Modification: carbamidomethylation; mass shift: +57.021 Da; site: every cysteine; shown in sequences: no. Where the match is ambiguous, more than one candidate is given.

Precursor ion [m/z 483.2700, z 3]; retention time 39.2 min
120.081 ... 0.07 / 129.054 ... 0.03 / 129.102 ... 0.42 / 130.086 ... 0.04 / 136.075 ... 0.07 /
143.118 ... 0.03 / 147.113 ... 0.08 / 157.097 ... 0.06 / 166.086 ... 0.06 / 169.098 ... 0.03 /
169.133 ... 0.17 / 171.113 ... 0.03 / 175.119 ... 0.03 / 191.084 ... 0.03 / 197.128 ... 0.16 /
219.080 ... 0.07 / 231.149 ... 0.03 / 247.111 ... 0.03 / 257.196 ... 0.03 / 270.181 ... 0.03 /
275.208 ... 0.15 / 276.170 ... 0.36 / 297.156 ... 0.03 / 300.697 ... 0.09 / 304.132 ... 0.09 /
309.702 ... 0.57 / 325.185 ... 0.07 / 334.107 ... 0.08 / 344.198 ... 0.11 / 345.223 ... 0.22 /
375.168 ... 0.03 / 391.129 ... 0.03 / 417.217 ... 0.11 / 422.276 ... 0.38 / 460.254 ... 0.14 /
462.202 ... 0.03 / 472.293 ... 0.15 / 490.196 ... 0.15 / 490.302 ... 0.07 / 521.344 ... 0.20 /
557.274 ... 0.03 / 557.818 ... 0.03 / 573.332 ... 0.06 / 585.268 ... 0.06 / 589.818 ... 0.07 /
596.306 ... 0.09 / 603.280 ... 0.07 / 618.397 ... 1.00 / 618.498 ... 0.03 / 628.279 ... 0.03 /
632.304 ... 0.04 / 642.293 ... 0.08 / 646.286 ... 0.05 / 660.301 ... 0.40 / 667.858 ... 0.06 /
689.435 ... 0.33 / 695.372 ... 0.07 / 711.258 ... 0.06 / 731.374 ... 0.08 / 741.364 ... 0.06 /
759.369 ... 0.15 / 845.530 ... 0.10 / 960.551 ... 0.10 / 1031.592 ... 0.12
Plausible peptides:
#1 LGVM(+15.99)ADGVAPVFKK [0.99]
Chemical formula: C66H110N16O18S
Calculated monoisotopic mass: 1446.7905 Da
Explained intensity: 87%
Backbone bonds with an ion: 13 of 13
Order not shown by the fragments: none
Fragment ions: y1 147.113, y2 275.208, y3 422.276, y4 521.344, y5 618.397, y5^2+ 309.702, y6 689.435, y6^2+ 345.223, y8 845.530, y9 960.551, y10 1031.592, y11^2+ 589.818, y13^2+ 667.858, b2 171.113, b3 270.181, b4 417.217, b6 603.280, b7 660.301, b8 759.369, y1-H2O 129.102, y1-NH3 130.086, y2-H2O 257.196, y11-CH4SO^2+ 557.818, b6-H2O 585.268, b7-CH4SO 596.306, b7-H2O 642.293, b8-CH4SO 695.372, b8-H2O 741.364, a2 143.118, a7 632.304, a8 731.374, internal-GV 157.097, internal-AP 169.098, internal-PV-CO 169.133, internal-M(+15.99)A-CO 191.084, internal-PV 197.128, internal-M(+15.99)A 219.080, internal-VM(+15.99) 247.111, internal-FK 276.170, internal-GVM(+15.99) 304.132, internal-GVAP 325.185, internal-M(+15.99)AD 334.107, internal-PVF 344.198, internal-GVM(+15.99)A 375.168, internal-M(+15.99)ADG 391.129, internal-PVFK 472.293, imm F 120.081

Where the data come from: Sample organism: Homo sapiens. Fragmentation was carried out by HCD.